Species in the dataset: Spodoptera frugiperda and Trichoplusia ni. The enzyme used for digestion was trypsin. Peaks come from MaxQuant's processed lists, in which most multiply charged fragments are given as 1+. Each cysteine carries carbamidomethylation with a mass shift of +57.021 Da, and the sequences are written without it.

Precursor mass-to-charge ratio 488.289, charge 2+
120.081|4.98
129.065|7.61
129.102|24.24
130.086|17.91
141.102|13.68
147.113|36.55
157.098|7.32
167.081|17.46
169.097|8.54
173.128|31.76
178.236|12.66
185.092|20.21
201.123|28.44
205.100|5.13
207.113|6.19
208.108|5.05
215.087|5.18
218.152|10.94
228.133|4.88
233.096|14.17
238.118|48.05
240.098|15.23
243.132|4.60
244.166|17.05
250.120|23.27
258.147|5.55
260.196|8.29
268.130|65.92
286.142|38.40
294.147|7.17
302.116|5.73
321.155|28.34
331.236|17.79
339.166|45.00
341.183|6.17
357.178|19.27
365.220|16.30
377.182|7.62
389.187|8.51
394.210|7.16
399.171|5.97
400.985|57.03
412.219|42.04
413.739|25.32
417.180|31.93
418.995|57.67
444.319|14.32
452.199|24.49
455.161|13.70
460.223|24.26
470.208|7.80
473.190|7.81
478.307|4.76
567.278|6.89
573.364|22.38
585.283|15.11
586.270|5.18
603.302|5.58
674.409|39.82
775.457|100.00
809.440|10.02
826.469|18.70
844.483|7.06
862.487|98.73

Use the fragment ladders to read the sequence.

The neutral mass is 974.563 Da for the 2+ precursor at m/z 488.289.

y ladder from the C-terminus, baseline water + proton = 19.018:
y1 147.113: +128.095 = K
y2 260.196: +113.083 = L/I
y3 331.236: +71.040 = A
y4 444.319: +113.083 = L/I
y5 573.364: +129.045 = E
y6 674.409: +101.045 = T
y7 775.457: +101.048 = T
y8 862.487: +87.030 = S
Gap from the last y ion to MH+: 113.08 = L/I

The peptide in the match is LSTTELALK, at 974.565 Da by calculation. The masses do not tell L from I, so that choice is not read from the ladders.

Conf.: 99%
Interpreted peaks: 147.113 y1 | 260.196 y2 | 331.236 y3 | 444.319 y4 | 573.364 y5 | 674.409 y6 | 775.457 y7 | 862.487 y8 | 201.123 b2 | 129.102 y1-H2O | 130.086 y1-NH3 | 844.483 y8-H2O | 173.128 a2